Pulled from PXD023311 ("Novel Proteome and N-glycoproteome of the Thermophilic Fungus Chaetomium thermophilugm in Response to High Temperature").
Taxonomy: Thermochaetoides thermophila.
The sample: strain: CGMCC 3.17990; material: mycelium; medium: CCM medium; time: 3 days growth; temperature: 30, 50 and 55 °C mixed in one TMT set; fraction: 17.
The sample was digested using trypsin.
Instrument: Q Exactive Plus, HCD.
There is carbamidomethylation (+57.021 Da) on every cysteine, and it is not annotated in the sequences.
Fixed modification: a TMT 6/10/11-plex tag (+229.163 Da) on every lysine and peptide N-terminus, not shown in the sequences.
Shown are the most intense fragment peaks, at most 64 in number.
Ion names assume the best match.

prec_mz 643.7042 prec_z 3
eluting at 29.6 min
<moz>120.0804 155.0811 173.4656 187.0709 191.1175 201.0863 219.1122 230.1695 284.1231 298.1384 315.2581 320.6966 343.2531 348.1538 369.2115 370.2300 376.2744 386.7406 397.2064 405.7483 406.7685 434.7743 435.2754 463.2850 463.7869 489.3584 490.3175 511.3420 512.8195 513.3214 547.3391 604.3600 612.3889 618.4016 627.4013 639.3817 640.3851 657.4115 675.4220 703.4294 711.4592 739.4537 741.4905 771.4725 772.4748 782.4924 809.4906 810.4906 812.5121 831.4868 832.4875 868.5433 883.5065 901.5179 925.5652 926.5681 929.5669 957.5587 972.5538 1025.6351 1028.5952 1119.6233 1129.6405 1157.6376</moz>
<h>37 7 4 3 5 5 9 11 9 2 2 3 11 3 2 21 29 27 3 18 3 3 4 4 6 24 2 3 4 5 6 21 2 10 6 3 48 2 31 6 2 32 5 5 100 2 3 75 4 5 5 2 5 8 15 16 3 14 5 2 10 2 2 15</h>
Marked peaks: 376.2744 is y1 +K, 489.3584 is y2 +L, 618.4016 is y3 +E, 675.4220 is y4 +G, 772.4748 is y5 +P, 386.7406 is y5 2+, 901.5179 is y6 +E, 972.5538 is y7 +A, 1119.6233 is y8 +F, 343.2531 is b1 +L, 511.3420 is b3 +PA, 640.3851 is b4 +E, 739.4537 is b5 +V, 810.4906 is b6 +A, 957.5587 is b7 +F, 1028.5952 is b8 +A, 1157.6376 is b9 +E, 657.4115 is y4-H2O, 883.5065 is y6-H2O, 315.2581 is a1, 612.3889 is a4, 711.4592 is a5, 782.4924 is a6, 929.5669 is a7, 1129.6405 is a9, 155.0811 is int PG, 187.0709 is int GE, 191.1175 is int AF-CO, 201.0863 is int AE, 219.1122 is int AF, 284.1231 is int EPG, 298.1384 is int PAE, 348.1538 is int FAE, 397.2064 is int PAEV, 120.0804 is immonium F, 230.1695 is whole tag
Leading candidate: LPAEVAFAEPGELK
Confidence: 0.99
PTMs: only the fixed ones
Chemical formula: C84[13C]8H147N17[15N]2O25
Explained intensity: 75%
Backbone bonds with an ion: 12 of 13
Protein match: tRNA (guanine(37)-N1)-methyltransferase (TRM5, G0SEU7)
Position in protein: 877-890
Protein's organism: Chaetomium thermophilum
Precursor neutral mass: 1928.091 Da
Stretches of unproven order: P2-A3
Looks chimeric with: GILGGIAGGVAGAVGGNK (3+), giving 490.3175 is y2, 547.3391 is y3, 604.3600 is y4, 627.4013 is b5, 703.4294 is y5, 831.4868 is y7, 868.5433 is b8, 925.5652 is b9